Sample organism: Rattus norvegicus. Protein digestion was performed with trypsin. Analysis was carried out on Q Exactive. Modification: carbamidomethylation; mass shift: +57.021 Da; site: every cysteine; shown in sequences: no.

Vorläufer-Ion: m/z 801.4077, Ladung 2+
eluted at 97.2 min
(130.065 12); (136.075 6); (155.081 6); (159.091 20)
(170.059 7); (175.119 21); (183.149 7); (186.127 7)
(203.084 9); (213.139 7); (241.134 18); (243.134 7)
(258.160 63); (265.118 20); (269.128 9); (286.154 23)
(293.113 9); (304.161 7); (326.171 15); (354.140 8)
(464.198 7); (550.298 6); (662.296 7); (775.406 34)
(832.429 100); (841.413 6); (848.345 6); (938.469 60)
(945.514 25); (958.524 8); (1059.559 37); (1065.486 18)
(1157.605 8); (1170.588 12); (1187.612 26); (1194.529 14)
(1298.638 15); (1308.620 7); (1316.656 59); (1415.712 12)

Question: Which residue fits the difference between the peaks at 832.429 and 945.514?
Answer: The two peaks differ by 113.085; this matches leucine or isoleucine (L/I), residue mass 113.084.

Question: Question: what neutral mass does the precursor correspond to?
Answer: 1600.801 Da, found by subtracting 1.00728 from the m/z and multiplying the difference by 2.

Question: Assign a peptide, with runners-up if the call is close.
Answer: WVEQNLGPQFVER (confidence 99%)

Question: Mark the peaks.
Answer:
175.119 y1
304.161 y2
550.298 y4
775.406 y6
832.429 y7
945.514 y8
1059.559 y9
1187.612 y10
1316.656 y11
1415.712 y12
286.154 b2
1298.638 b11
1170.588 y10-NH3
258.160 a2
155.081 int GP
159.091 W immonium

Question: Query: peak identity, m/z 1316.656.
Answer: Ion: y11. m/z: 1316.656. Corresponds to the last 11 residues (EQNLGPQFVER), charge 1+.

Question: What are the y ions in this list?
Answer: y1, y2, y4, y6, y7, y8, y9, y10, y11 and y12.